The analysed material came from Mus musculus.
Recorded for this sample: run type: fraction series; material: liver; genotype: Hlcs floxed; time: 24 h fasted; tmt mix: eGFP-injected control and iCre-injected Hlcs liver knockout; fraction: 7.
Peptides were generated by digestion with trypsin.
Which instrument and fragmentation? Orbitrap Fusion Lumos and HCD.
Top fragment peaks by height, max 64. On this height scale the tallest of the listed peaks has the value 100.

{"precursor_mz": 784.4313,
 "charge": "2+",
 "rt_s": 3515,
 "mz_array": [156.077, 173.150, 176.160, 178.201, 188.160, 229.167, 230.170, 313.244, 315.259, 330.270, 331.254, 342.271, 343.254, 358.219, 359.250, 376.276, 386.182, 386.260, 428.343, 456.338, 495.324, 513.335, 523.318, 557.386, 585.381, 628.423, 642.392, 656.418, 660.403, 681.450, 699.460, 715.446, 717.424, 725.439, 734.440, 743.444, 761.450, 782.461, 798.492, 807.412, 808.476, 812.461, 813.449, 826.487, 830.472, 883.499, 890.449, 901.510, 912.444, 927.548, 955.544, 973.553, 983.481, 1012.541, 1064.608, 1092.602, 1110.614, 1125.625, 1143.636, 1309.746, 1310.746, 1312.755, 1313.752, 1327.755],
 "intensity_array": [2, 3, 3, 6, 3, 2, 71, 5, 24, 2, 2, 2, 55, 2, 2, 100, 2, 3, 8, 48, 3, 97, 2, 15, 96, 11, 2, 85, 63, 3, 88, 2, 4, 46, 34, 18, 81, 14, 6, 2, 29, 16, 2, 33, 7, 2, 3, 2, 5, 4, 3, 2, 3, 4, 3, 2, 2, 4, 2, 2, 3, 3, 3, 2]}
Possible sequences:
1. [+229.1629]-LLEAC[+47.9847]TFHK[+229.1629] - strong
Modifications: a TMT 6/10/11-plex tag on the N-terminus, trioxidation on C5 and a TMT 6/10/11-plex tag on K9; Chemical formula: C64[13C]8H116N14[15N]2O20S; Precursor mass error: -0.1 ppm; Explained intensity: 68%; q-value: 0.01; Order not fixed by the main ion series: none
Explained peaks:
y1+ 376.28
y2+ 513.34
b3+ 585.38
b4+ 656.42
y4+ 761.45
intact tag 230.17
y3+ 660.40
b1+ 343.25
b2+ 456.34
a1+ 315.26
y4-H2O+ 743.44
a3+ 557.39
a4+ 628.42
a2+ 428.34
y5+ 912.44
y2-H2O+ 495.32
b6-H2O+ 890.45
y6+ 983.48
b5+ 807.41
y3-H2O+ 642.39
y1-NH3+ 359.25
internal-TFH 386.18